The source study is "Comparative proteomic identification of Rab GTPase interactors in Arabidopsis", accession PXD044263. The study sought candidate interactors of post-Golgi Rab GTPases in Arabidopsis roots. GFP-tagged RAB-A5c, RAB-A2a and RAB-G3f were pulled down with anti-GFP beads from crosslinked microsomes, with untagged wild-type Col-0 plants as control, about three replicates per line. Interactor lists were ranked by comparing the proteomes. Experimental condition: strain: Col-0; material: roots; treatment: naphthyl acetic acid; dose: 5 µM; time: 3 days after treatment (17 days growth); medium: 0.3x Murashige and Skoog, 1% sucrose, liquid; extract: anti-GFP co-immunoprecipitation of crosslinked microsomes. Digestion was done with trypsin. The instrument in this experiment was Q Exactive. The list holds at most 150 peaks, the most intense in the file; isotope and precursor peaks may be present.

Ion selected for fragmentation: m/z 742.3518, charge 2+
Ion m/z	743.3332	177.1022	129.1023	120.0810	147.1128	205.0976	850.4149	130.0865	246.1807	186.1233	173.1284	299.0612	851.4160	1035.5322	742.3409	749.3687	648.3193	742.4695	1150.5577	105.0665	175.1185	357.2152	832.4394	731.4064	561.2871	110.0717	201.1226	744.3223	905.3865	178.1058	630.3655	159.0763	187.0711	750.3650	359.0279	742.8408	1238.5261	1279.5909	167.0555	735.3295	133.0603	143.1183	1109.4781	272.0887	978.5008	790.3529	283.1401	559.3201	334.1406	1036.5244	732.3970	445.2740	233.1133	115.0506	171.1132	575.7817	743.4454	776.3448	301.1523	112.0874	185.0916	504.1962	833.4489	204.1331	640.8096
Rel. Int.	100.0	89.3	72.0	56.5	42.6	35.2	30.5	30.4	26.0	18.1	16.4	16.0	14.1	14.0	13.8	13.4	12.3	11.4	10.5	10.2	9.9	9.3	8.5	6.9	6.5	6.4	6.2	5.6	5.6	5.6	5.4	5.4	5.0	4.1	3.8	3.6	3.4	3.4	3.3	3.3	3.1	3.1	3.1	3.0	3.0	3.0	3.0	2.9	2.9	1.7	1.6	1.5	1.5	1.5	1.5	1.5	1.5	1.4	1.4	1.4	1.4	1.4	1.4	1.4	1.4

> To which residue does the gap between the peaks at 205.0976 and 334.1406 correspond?
The residue mass of glutamate (E) is 129.0426, which matches the gap of 129.0430.

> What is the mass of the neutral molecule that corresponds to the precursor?
1482.689 Da, i.e. (m/z − 1.00728) × 2.

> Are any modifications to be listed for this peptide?
No, there is none to report.

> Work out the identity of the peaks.
120.0810 [immonium F] | 129.1023 [y1-H2O] | 130.0865 [y1-NH3] | 147.1128 [y1] | 159.0763 [internal GE-CO] | 177.1022 [a2] | 178.1058 [a2 13C] | 186.1233 [internal GK] | 187.0711 [internal GE] | 205.0976 [b2] | 246.1807 [y2] | 301.1523 [internal DGK] | 334.1406 [b3] | 357.2152 [y3-H2O] | 561.2871 [y5] | 575.7817 [y11++] | 648.3193 [y6] | 735.3295 [b7] | 749.3687 [y7] | 850.4149 [y8] | 851.4160 [y8 13C] | 978.5008 [y9] | 1035.5322 [y10] | 1109.4781 [b11] | 1150.5577 [y11] | 1238.5261 [b12] | 1279.5909 [y12]

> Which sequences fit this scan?
#1 GFEDGKTTSGEEVK | secure

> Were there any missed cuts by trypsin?
The chain stayed uncut after K6, which makes 1.